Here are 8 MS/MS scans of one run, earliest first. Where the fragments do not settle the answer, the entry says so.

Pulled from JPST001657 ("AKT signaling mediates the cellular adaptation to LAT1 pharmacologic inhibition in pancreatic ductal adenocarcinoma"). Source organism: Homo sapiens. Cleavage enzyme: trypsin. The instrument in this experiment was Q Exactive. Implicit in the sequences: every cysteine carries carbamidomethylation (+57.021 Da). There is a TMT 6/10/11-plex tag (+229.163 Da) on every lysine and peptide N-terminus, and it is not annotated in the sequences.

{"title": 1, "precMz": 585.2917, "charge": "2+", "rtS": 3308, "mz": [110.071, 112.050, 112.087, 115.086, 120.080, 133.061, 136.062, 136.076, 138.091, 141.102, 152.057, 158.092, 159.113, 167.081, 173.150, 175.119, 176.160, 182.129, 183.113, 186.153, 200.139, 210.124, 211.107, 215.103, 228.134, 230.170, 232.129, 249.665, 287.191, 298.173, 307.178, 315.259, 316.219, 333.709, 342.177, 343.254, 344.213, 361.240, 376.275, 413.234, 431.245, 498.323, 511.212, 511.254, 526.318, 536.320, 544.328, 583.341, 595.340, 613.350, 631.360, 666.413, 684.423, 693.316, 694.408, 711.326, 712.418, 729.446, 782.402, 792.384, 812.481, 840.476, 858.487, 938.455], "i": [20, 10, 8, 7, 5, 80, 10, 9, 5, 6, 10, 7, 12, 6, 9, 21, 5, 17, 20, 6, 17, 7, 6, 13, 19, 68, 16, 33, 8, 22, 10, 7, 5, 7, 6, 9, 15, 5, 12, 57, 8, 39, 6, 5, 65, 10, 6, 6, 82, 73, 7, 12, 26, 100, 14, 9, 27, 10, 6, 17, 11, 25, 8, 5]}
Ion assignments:
133.061: y1
232.129: y2
287.191: b1
344.213: b2
511.212: b3
711.326: b5
938.455: b7
215.103: y2-NH3
342.177: y3-H2O
413.234: b3-H3PO4
526.318: b4-H3PO4
613.350: b5-H3PO4
693.316: b5-H2O
712.418: b6-H3PO4
792.384: b6-H2O
840.476: b7-H3PO4
316.219: a2
200.139: VQ-CO internal
228.134: VQ internal
230.170: tag ion
Sequences that fit:
* GGS(+79.97)ISVQVN, 0.99
Elemental formula: C43[13C]4H82N12[15N]O19P; Monoisotopic mass: 1168.5692 Da; From protein: Nucleolar and coiled-body phosphoprotein 1 (NOLC1, Q14978); Measured neutral mass: 1168.569 Da; Stretches of unproven order: I4-S5, V6-Q7

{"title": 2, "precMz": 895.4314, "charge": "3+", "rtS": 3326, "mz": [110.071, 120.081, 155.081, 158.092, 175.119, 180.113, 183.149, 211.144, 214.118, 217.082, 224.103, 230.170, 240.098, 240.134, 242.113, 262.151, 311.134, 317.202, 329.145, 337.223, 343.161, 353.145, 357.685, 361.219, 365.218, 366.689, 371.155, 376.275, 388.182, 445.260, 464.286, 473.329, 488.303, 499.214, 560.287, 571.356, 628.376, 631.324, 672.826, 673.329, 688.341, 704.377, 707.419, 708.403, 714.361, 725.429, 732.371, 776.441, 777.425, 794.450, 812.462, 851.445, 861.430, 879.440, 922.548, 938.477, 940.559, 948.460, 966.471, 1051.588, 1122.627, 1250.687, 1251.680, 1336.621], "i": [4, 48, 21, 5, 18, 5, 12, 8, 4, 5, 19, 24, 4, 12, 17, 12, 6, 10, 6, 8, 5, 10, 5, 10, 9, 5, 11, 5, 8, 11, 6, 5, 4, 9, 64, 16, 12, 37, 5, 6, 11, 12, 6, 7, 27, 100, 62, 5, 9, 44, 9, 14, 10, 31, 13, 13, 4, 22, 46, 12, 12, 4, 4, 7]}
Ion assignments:
175.119: y1
560.287: b3
631.324: b4
732.371: b5
158.092: y1-NH3
714.361: b5-H2O
445.260: a2
704.377: a5
388.182: SATQ internal
110.071: imm(H)
120.081: imm(F)
230.170: tag ion
Sequences that fit:
* QDSATQWFTGIIT(+79.97)HHDLFTR via the M+1 peak, 0.25
* QDSATQWFT(+79.97)GIITHHDLFTR via the M+1 peak, 0.05
Same sequence; the site is what is uncertain.
Measured neutral mass: 2683.272 Da (M+1 peak)

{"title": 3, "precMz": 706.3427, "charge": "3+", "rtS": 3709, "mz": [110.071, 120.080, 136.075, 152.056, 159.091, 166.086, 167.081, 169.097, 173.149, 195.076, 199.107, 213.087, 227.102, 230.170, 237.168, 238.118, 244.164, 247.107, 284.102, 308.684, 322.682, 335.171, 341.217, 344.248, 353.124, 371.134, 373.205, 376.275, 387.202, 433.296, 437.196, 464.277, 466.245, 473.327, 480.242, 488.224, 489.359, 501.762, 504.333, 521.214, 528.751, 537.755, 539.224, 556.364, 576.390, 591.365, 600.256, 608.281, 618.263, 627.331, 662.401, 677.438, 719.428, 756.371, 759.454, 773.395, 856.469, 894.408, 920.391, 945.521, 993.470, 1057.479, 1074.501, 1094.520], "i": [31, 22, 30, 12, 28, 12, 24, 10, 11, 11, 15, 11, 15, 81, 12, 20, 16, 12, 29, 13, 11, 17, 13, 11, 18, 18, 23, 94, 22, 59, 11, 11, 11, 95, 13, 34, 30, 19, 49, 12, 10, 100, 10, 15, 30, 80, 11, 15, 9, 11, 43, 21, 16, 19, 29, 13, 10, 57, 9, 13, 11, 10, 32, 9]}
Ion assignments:
376.275: y1
473.327: y2
237.168: y2(2+)
322.682: b3(2+)
773.395: b4
387.202: b4(2+)
480.242: b5(2+)
1074.501: b6
537.755: b6(2+)
556.364: y3-H3PO4
719.428: y4-H3PO4
945.521: y6-H3PO4
627.331: b3-NH3
756.371: b4-NH3
1057.479: b6-NH3
528.751: b6-H2O(2+)
136.075: imm(Y)
159.091: imm(W)
230.170: tag ion
Sequences that fit:
* REEEWDPEYT(+79.97)PK, 0.99
Elemental formula: C86[13C]8H140N19[15N]2O32P; Monoisotopic mass: 2115.9920 Da; From protein: Thyroid hormone receptor-associated protein 3 (THRAP3, Q9Y2W1); Measured neutral mass: 2116.006 Da; Stretches of unproven order: R1-E3, P7-T10

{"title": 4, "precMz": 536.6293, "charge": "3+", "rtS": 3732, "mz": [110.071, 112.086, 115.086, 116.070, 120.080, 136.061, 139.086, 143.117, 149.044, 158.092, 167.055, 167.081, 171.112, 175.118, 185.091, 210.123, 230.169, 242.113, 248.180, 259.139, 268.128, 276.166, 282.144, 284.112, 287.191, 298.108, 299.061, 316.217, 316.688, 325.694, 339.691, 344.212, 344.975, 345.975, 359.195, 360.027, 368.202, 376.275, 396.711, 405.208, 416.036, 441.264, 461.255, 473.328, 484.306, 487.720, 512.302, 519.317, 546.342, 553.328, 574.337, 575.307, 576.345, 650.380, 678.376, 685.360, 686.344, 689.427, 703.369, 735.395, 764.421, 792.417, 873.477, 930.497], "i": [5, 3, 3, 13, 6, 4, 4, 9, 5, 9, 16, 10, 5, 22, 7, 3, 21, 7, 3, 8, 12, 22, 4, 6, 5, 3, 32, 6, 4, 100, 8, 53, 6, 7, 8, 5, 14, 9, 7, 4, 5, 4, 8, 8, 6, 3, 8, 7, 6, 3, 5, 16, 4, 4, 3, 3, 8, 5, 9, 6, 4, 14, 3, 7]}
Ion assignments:
175.118: y1
276.166: y2
405.208: y3
575.307: y5
703.369: y6
873.477: y8
930.497: y9
287.191: b1
344.212: b2
441.264: b3
512.302: b4
678.376: b6
735.395: b7
792.417: b8
158.092: y1-NH3
259.139: y2-NH3
685.360: y6-H2O
686.344: y6-NH3
316.217: a2
484.306: a4
650.380: a6
764.421: a8
112.086: imm(R-NH3)
230.169: tag ion
Sequences that fit:
* GGPAS(-18.01)PGGLQGLETR, 0.90
Elemental formula: C66[13C]4H115N20[15N]O22; Monoisotopic mass: 1606.8630 Da; From protein: Holliday junction recognition protein (HJURP, Q8NCD3); Measured neutral mass: 1606.866 Da; Stretches of unproven order: S5-P6, G11-L12

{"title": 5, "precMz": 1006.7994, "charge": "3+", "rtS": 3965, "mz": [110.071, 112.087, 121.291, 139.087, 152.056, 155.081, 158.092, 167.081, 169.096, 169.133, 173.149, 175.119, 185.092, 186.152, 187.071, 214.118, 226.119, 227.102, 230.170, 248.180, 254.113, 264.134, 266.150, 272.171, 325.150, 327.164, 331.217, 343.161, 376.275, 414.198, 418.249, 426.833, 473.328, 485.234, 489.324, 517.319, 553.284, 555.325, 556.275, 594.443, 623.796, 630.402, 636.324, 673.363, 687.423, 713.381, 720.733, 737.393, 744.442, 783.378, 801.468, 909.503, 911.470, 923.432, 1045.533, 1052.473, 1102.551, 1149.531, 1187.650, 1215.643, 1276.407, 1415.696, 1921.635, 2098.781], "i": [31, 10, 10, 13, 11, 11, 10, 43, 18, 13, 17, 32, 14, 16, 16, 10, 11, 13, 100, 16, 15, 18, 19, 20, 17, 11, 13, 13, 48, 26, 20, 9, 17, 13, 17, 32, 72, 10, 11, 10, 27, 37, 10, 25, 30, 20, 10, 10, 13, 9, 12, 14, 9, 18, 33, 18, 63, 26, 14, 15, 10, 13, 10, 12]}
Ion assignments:
175.119: y1
553.284: y5
783.378: y7
331.217: b1
418.249: b2
517.319: b3
630.402: b4
687.423: b5
744.442: b6
801.468: b7
1045.533: b9
1102.551: b10
1215.643: b11
158.092: y1-NH3
923.432: y9-CH4SO
1052.473: y10-CH4SO
1149.531: y11-CH4SO
489.324: a3
1187.650: a11
110.071: imm(H)
112.087: imm(R-NH3)
230.170: tag ion
Sequences that fit:
* TSVLGGGEDGIEPVS(+79.97)PPEGM(+15.99)TEPGHSR via the M+1 peak, 0.95
Elemental formula: C120[13C]4H199N33[15N]O49PS; Monoisotopic mass: 3016.3688 Da; From protein: Nuclear receptor corepressor 2 (NCOR2, Q9Y618); Measured neutral mass: 3017.376 Da (M+1 peak); Stretches of unproven order: E8-D9, E12-M20, T21-E22, P23-S26

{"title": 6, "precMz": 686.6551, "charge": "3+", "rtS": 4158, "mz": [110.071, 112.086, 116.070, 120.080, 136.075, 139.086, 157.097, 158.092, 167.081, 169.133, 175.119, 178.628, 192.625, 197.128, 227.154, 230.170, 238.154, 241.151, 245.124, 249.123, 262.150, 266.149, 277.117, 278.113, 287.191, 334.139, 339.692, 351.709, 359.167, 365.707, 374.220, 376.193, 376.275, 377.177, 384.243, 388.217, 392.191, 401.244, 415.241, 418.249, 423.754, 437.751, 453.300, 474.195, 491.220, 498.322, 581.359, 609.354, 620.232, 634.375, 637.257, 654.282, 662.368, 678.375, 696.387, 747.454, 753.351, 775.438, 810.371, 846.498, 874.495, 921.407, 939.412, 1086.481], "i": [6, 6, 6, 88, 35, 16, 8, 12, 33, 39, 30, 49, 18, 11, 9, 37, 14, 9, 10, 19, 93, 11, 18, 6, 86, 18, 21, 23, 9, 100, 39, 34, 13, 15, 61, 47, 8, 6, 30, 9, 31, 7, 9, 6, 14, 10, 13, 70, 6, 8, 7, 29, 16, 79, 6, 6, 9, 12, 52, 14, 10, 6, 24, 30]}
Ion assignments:
175.119: y1
262.150: y2
376.193: y3
287.191: b1
384.243: b2
609.354: b4
158.092: y1-NH3
245.124: y2-NH3
359.167: y3-NH3
921.407: y8-NH3
678.375: b5-H3PO4
874.495: b7-H3PO4
453.300: a3
581.359: a4
157.097: GV internal
169.133: PV-CO internal
197.128: PV internal
249.123: FE-CO internal
277.117: FE internal
278.113: YN internal
334.139: FEG internal
491.220: VYNN internal
112.086: imm(R-NH3)
120.080: imm(F)
136.075: imm(Y)
230.170: tag ion
Sequences that fit:
* GPPQS(+79.97)PVFEGVYNNSR via the M+1 peak, 0.75
Measured neutral mass: 2056.943 Da (M+1 peak)

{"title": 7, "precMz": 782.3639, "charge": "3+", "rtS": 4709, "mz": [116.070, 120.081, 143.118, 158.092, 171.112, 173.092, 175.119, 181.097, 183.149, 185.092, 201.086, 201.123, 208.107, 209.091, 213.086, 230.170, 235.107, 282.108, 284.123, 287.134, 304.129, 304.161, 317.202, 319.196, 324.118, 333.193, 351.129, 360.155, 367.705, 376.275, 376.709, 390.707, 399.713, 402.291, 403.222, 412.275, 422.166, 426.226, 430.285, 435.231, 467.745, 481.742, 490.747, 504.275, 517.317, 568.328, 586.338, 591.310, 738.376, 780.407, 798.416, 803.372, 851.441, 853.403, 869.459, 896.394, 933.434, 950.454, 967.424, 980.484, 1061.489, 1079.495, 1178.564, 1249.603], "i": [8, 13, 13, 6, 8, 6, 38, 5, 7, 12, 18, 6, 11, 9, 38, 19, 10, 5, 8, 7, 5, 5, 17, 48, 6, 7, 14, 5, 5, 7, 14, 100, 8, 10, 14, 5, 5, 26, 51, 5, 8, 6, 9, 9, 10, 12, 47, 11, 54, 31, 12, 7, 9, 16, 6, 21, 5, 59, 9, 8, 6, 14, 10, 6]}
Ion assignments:
175.119: y1
304.161: y2
504.275: y4
591.310: y5
738.376: y6
853.403: y7
950.454: y8
1079.495: y9
1178.564: y10
1249.603: y11
317.202: b1
430.285: b2
517.317: b3
896.394: b6
967.424: b7
158.092: y1-NH3
287.134: y2-NH3
933.434: y8-NH3
1061.489: y9-H2O
412.275: b2-H2O
586.338: b4-H3PO4
798.416: b6-H3PO4
869.459: b7-H3PO4
402.291: a2
143.118: AV-CO internal
171.112: AV internal
173.092: AE-CO internal
185.092: PD-CO internal
201.086: AE internal
201.123: LS internal
213.086: PD internal
235.107: FS internal
284.123: PDA internal
360.155: PDF internal
120.081: imm(F)
230.170: tag ion
Sequences that fit:
* SLSS(+79.97)PDAEAVEPDFSSIER, 0.98
Elemental formula: C94[13C]4H155N23[15N]O40P; Monoisotopic mass: 2344.0675 Da; From protein: Inverted formin-2 (INF2, Q27J81); Measured neutral mass: 2344.070 Da; Stretches of unproven order: S4-D6, S16-I17

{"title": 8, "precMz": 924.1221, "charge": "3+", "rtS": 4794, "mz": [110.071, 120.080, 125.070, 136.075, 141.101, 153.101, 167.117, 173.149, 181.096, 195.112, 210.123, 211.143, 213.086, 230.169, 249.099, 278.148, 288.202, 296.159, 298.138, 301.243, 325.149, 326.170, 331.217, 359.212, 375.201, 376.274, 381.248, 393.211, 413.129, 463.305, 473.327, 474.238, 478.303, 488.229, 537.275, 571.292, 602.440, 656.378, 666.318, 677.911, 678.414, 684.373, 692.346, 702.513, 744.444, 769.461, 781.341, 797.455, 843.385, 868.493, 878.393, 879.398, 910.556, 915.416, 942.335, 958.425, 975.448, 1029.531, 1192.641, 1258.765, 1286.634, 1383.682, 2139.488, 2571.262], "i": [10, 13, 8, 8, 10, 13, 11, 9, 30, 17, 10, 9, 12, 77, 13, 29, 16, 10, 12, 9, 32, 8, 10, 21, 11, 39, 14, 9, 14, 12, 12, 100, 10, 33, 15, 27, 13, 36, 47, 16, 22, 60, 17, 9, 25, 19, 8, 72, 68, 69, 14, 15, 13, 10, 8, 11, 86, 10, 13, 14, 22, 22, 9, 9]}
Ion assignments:
537.275: y5
666.318: y6
781.341: y7
878.393: y8
975.448: y9
488.229: y9(2+)
1286.634: y12
1383.682: y13
692.346: y13(2+)
359.212: b1
474.238: b2
571.292: b3
684.373: b4
797.455: b5
868.493: b6
325.149: y6-NH3(2+)
958.425: y9-NH3
1192.641: b10-H3PO4
331.217: a1
656.378: a4
769.461: a5
167.117: PP-CO internal
195.112: PP internal
211.143: PI internal
213.086: DP internal
278.148: PPT-H2O internal
296.159: PPT internal
326.170: DPI internal
393.211: PPPT internal
120.080: imm(F)
230.169: tag ion
879.398: y8 M+1
Sequences that fit:
* EDPILAPSGT(+79.97)PPPTIPPDETFGGR, 0.75
* EDPILAPS(+79.97)GTPPPTIPPDETFGGR, 0.25
Same sequence; the site is what is uncertain.
From protein: Proline-, glutamic acid- and leucine-rich protein 1 (PELP1, Q8IZL8); Measured neutral mass: 2769.344 Da